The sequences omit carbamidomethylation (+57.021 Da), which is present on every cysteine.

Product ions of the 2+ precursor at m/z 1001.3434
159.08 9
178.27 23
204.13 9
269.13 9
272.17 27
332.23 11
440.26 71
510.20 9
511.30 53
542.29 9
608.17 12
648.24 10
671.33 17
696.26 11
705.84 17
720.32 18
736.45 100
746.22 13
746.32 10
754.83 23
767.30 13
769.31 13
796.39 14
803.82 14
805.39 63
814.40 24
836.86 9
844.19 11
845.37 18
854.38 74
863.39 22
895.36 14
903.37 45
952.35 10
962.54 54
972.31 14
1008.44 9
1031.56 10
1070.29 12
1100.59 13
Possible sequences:
1. AQS[+79.9663]GS[+79.9663]DS[+79.9663]S[+79.9663]PEPKAPAPR [99%]
Mods: phosphorylation on S3, phosphorylation on S5, phosphorylation on S7 and phosphorylation on S8
Formula: C69H116N22O39P4
Monoisotopic mass: 2000.6721 Da
Precursor error: +0.1 ppm
Explained intensity: 39%
Cleavages seen: 5 of 16
Neutral mass: 2000.672 Da
Fragment ions: 736.45 -> y7, 440.26 -> y4, 962.54 -> y9, 511.30 -> y5, 272.17 -> y2, 769.31 -> y14-H3PO4^2, 608.17 -> b6-H3PO4, 952.35 -> precursor-H3PO4^2, 1031.56 -> y10-H3PO4, 269.13 -> b3-H3PO4

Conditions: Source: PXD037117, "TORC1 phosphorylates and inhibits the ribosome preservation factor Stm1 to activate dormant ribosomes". Organisms in this study: Saccharomyces cerevisiae and Homo sapiens. Recorded for this sample: extract: phosphopeptides (Fe(III)-IMAC enrichment). Mass spectrometer used: Orbitrap Fusion Lumos.